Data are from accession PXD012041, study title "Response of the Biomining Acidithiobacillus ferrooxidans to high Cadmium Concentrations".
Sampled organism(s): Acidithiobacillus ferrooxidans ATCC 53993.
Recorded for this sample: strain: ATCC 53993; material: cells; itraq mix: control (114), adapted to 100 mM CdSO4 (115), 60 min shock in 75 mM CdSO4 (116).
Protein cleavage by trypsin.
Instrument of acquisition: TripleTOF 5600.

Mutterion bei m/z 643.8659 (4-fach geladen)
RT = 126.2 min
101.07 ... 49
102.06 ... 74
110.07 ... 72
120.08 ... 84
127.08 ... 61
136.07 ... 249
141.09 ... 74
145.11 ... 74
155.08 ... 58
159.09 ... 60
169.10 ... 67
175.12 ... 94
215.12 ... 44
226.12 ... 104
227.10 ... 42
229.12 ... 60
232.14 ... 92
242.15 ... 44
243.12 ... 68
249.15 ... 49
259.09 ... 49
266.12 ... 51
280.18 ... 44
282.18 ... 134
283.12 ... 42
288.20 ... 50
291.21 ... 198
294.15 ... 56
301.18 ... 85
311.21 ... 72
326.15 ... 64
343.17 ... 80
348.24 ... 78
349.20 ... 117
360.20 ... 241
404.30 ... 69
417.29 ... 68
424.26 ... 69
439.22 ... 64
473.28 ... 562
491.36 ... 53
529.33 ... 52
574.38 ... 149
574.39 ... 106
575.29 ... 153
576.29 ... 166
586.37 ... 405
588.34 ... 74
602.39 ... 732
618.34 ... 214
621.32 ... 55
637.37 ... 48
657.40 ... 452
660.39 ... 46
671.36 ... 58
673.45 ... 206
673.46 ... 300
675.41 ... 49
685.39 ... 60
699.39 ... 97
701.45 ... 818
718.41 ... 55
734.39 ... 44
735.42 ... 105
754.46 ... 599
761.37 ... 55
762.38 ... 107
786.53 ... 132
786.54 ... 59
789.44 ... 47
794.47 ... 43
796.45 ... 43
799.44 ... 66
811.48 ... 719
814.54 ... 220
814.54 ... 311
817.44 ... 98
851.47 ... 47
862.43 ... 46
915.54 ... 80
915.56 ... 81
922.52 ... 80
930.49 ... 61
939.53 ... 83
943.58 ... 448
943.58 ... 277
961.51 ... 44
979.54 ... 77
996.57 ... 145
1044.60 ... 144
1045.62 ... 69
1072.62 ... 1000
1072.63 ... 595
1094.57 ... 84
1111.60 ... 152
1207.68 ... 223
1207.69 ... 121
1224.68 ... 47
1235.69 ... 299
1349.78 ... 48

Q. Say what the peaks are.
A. 102.06 (imm E), 136.07 (imm Y), 169.10 (internal PA), 175.12 (y1+), 229.12 (internal LD), 232.14 (y2+), 282.18 (internal PAL), 343.17 (y3-NH3+), 360.20 (y3+), 473.28 (y4+), 574.39 (a3+), 586.37 (y5+), 602.39 (b3+), 618.34 (b8++), 657.40 (y6+), 673.46 (a4+), 701.45 (b4+), 754.46 (y7+), 786.54 (a5+), 794.47 (y8-NH3+), 811.48 (y8+), 814.54 (b5+), 922.52 (y9-NH3+), 939.53 (y9+), 943.58 (b6+), 979.54 (y10-NH3+), 996.57 (y10+), 1072.62 (b7+), 1094.57 (y11-NH3+), 1111.60 (y11+), 1207.69 (a8+), 1224.68 (y12+), 1235.69 (b8+)

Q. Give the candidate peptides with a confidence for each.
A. [iTRAQ4plex]-K[iTRAQ4plex]GQVLEEYILDGQGPALIQGR
How sure: 99%

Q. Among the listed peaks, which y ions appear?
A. y1, y2, y3, y4, y5, y6, y7, y8, y9, y10, y11 and y12.